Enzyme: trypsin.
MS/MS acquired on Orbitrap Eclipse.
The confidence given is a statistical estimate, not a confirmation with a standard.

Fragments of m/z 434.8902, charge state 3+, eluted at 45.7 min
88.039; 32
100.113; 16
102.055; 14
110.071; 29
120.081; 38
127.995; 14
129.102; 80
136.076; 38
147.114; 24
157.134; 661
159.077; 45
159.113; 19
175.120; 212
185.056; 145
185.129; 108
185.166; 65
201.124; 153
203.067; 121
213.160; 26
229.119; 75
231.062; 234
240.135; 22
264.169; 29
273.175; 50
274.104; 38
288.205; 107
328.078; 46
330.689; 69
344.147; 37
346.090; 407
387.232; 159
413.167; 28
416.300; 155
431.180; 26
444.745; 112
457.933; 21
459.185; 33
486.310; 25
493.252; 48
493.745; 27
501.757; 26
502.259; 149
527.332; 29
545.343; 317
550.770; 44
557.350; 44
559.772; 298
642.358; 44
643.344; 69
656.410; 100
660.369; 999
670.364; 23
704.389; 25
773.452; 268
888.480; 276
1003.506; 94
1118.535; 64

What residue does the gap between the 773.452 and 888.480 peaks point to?
Gap of 115.028 observed, consistent with residue mass 115.027 for aspartate (D).

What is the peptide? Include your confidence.
ALDDDIDEKLR (confidence 99%)

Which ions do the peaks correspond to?
88.039: immonium D, 102.055: immonium E, 157.134: a2, 175.120: y1, 185.129: b2, 201.124: internal LD-28, 203.067: internal DD-28, 229.119: internal LD, 231.062: internal DD, 264.169: y4-18^2, 273.175: y4^2, 288.205: y2, 330.689: y5^2, 344.147: internal LDD, 346.090: internal DDD, 387.232: y6^2, 416.300: y3, 444.745: y7^2, 493.252: y8-18^2, 493.745: y8-17^2, 502.259: y8^2, 527.332: y4-18, 545.343: y4, 550.770: y9-18^2, 559.772: y9^2, 642.358: y5-18, 643.344: y5-17, 660.369: y5, 773.452: y6, 888.480: y7, 1003.506: y8, 1118.535: y9

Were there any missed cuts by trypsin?
Count: 1. Location: after K9.